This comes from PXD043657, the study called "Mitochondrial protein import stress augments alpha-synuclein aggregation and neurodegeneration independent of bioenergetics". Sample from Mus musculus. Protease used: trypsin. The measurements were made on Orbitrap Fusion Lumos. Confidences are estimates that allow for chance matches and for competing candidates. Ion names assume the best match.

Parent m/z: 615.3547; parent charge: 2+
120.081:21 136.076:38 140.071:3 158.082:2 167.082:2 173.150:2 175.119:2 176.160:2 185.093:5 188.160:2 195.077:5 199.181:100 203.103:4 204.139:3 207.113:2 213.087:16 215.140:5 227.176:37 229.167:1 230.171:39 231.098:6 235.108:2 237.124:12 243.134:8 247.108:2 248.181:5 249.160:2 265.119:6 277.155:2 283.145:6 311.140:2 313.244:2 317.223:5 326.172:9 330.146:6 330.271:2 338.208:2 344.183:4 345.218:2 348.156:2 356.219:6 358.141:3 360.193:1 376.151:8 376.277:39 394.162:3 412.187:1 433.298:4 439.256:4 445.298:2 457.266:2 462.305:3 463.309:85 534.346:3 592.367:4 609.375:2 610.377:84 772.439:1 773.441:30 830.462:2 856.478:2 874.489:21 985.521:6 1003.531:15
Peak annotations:
y1+ +K[TMT6plex]: 376.277
y2+ +S: 463.309
y3+ +F: 610.377
y4+ +Y: 773.441
y5+ +T: 874.489
y6+ +E: 1003.531
b2+ +LI: 227.176
b3+ +E: 356.219
b4+ +T: 457.266
y2-H2O+: 445.298
y3-H2O+: 592.367
y5-H2O+: 856.478
y6-H2O+: 985.521
b3-H2O+: 338.208
b4-H2O+: 439.256
a2+: 199.181
internal ET-CO: 203.103
internal FS-CO: 207.113
internal ET-H2O: 213.087
internal IE-CO: 215.140
internal ET: 231.098
internal FS: 235.108
internal TY-CO: 237.124
internal IE: 243.134
internal TY-H2O: 247.108
internal TY: 265.119
internal YF-CO: 283.145
internal YF: 311.140
internal IET-H2O: 326.172
internal IET: 344.183
internal ETY-H2O: 376.151
internal ETY: 394.162
internal TYF: 412.187
imm(F): 120.081
imm(Y): 136.076
tag ion: 230.171
Shortlist:
  LIETYFSK[TMT6plex], 99%
PTMs: a TMT 6/10/11-plex tag on K8 | Chemical formula: C56[13C]4H93N10[15N]O16 | Monoisotopic mass: 1228.6906 Da | Intensity explained: 89% | Bond coverage: 6 of 7 | Source protein: Myelin proteolipid protein (Plp1, P60202) | Protein positions: 46-53 | Taxon: Mus musculus